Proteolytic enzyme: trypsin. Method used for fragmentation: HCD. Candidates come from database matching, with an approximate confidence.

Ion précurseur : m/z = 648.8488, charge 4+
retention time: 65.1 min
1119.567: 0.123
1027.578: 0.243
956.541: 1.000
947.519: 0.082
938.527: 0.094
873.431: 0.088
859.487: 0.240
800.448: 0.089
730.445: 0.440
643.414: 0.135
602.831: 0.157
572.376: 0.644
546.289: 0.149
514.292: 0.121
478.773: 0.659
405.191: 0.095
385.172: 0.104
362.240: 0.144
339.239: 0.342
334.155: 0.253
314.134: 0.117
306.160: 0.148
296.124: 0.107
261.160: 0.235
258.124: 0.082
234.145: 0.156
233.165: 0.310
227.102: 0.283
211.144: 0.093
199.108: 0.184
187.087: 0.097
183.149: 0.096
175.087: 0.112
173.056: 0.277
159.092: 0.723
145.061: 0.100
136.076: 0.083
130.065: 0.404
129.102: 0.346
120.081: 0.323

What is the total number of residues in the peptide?
Residue count: 22.

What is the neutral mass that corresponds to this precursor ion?
2591.366 Da, i.e. (m/z − 1.00728) × 4.

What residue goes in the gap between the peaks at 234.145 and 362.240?
The difference is 128.095, which corresponds to lysine (K), residue mass 128.095.

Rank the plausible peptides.
#1 [Carbamyl]-ESKKEDLVFIFWAPESAPLKSK | 0.99

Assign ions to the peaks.
ion	m/z
Imm-F	120.081
y1-H2O	129.102
a1	145.061
Imm-W	159.092
b1	173.056
int PL-CO	183.149
int PE-CO	199.108
int PL	211.144
int PE	227.102
int FI-CO	233.165
y2	234.145
int WA	258.124
int FI	261.160
int PES-H2O	296.124
int FW-CO	306.160
int PES	314.134
int FW	334.155
int PLK	339.239
y3	362.240
int APES	385.172
int FWA	405.191
y9++	478.773
y10++	514.292
b13+++	546.289
y5	572.376
y6	643.414
y7	730.445
y8	859.487
b7	873.431
y9-H2O	938.527
y9	956.541
y10	1027.578
b9	1119.567

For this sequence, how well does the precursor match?
Since the calculated m/z is 648.8482, the error works out to +1.0 ppm.

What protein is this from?
Cofilin-1 (CFL1, P23528), residues 93 to 114 (not unique: other genes encoding it, 1).

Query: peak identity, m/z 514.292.
The peak at m/z 514.292 is assigned to y10++, which represents the last 10 residues (APESAPLKSK), charge 2+.

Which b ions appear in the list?
b1, b7, b9 and b13.